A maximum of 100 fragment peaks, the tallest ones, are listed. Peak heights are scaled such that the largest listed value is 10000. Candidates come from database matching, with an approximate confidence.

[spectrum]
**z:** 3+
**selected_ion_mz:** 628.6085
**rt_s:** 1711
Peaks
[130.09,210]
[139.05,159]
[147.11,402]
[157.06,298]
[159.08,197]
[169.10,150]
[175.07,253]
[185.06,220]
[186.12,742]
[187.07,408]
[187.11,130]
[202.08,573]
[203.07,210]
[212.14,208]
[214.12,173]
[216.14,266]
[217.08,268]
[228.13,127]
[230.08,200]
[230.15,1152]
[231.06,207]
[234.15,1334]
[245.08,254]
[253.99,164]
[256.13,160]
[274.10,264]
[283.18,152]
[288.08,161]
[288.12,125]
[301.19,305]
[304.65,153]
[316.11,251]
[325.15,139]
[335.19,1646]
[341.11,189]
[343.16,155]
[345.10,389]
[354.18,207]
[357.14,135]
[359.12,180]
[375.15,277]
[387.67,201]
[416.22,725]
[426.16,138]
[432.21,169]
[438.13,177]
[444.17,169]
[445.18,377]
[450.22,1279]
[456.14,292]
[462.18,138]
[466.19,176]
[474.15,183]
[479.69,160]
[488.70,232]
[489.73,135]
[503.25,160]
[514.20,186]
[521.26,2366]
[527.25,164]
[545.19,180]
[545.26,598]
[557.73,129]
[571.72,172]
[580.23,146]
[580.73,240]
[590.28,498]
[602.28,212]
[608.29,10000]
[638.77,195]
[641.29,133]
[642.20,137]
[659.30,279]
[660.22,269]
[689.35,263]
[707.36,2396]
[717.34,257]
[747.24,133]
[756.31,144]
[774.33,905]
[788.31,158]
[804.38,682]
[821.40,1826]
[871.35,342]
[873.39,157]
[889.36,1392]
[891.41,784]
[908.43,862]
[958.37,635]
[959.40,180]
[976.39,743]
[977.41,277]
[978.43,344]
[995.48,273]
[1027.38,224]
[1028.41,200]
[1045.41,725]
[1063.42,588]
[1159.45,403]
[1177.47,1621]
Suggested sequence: TKADEGGDDSSNVSADTSK (very high)
Elemental formula: C72H118N22O37
Calculated monoisotopic mass: 1882.8028 Da
Mass error: +0.4 ppm
Share of listed intensity explained: 88%
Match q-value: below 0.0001
Neutral mass: 1882.804 Da
Fragment assignments: 608.29 = y6, 707.36 = y7, 521.26 = y5, 821.40 = y8, 335.19 = y3, 1177.47 = b12, 889.36 = b9, 234.15 = y2, 450.22 = y4, 230.15 = b2, 774.33 = b8, 908.43 = y9, 891.41 = y9-NH3, 976.39 = b10, 186.12 = internal-NV-CO, 416.22 = b4, 1045.41 = b11-H2O, 804.38 = y8-NH3, 958.37 = b10-H2O, 545.26 = b5, 1063.42 = b11, 202.08 = internal-SN, 590.28 = y6-H2O, 187.07 = internal-AD, 1159.45 = b12-H2O, 147.11 = y1, 345.10 = internal-GGDD, 445.18 = b9 2+, 978.43 = y10-NH3, 871.35 = b9-H2O, 301.19 = b3, 157.06 = internal-SS-H2O, 659.30 = b7, 375.15 = internal-SADT, 217.08 = internal-DT, 216.14 = y2-H2O, 274.10 = internal-SAD, 689.35 = y7-H2O, 245.08 = internal-DE, 175.07 = internal-SS, 316.11 = internal-ADE, 488.70 = b10 2+, 185.06 = internal-DS-H2O, 602.28 = b6, 130.09 = y1-NH3, 203.07 = internal-DS, 212.14 = b2-H2O, 231.06 = internal-DD, 354.18 = y7 2+, 387.67 = b8 2+, 230.08 = internal-GGD, 159.08 = internal-SA, 638.77 = b13 2+, 359.12 = internal-DEGG, 214.12 = internal-NV, 432.21 = y4-H2O, 527.25 = b5-H2O, 288.08 = internal-GDD, 479.69 = b10-H2O 2+, 503.25 = y5-H2O, 304.65 = y6 2+, 283.18 = b3-H2O, 169.10 = internal-VS-H2O, 580.23 = b12-H2O 2+, 756.31 = b8-H2O, 641.29 = b7-H2O, 187.11 = internal-VS, 288.12 = internal-ADT

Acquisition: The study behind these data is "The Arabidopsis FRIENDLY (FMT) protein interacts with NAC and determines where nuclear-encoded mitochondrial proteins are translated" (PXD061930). This one is from Arabidopsis thaliana. Sample details: material: seedlings; time: 8 days growth, 6 h biotin labelling; medium: liquid medium; extract: streptavidin-purified biotinylated proteins, on-bead trypsin digest. Digest: trypsin. Instrument | Q Exactive Plus.